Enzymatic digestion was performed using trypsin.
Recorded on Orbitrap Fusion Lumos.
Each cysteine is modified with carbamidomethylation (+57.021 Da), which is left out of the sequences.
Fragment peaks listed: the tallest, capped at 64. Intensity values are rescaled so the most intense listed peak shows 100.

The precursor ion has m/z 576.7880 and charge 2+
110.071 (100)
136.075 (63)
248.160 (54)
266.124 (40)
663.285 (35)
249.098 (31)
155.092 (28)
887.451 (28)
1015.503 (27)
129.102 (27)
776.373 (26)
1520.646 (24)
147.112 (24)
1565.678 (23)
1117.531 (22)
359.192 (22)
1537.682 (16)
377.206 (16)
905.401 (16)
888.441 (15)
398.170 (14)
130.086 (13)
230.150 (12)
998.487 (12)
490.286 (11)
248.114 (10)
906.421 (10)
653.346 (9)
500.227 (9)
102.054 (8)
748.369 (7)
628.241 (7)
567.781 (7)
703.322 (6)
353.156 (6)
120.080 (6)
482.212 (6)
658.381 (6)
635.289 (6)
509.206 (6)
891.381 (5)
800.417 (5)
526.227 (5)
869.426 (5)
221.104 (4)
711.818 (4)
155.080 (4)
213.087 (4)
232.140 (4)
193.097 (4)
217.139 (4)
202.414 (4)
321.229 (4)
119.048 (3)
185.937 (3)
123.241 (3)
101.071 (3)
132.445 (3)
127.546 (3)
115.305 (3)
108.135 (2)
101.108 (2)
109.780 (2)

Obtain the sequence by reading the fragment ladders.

The neutral mass is 1151.561 Da for the 2+ precursor at m/z 576.7880.

y series | from C-terminus | start H2O + H+ (19.018):
y1 147.112: +128.094 = K
y2 248.160: +101.048 = T
y3 377.206: +129.046 = E
y4 490.286: +113.080 = L/I
y5 653.346: +163.060 = Y
y6 800.417: +147.071 = F
y7 887.451: +87.034 = S
y8 1015.503: +128.052 = Q
How far from the last y ion to MH+? 137.07 = H

For the b series, read from the N-terminus and start from a proton (1.007):
b2 266.124: +265.117 = a gap consistent with H + Q
b3 353.156: +87.032 = S
b4 500.227: +147.071 = F
b5 663.285: +163.058 = Y
b6 776.373: +113.088 = L/I
b7 905.401: +129.028 = E
Between the last b ion and the whole peptide (MH+ - H2O): 229.16 = a gap consistent with K + T

Match = HQSFYIETK, mass (calc.) = 1151.561 Da. The masses do not tell L from I, so that choice is not read from the ladders.

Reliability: 99%
Annotated peaks:
ion	m/z
y1	147.112
y2	248.160
y3	377.206
y4	490.286
y5	653.346
y6	800.417
y7	887.451
y8	1015.503
b2	266.124
b3	353.156
b4	500.227
b5	663.285
b6	776.373
b7	905.401
y1-H2O	129.102
y1-NH3	130.086
y2-H2O	230.150
y3-H2O	359.192
y7-H2O	869.426
y8-NH3	998.487
b2-H2O	248.114
b2-NH3	249.098
b4-H2O	482.212
a5	635.289
parent-H2O²⁺	567.781
SFY internal	398.170
QSFY internal	526.227
imm(Q)	101.071
imm(K)	101.108
imm(E)	102.054
imm(H)	110.071
imm(F)	120.080
imm(Y)	136.075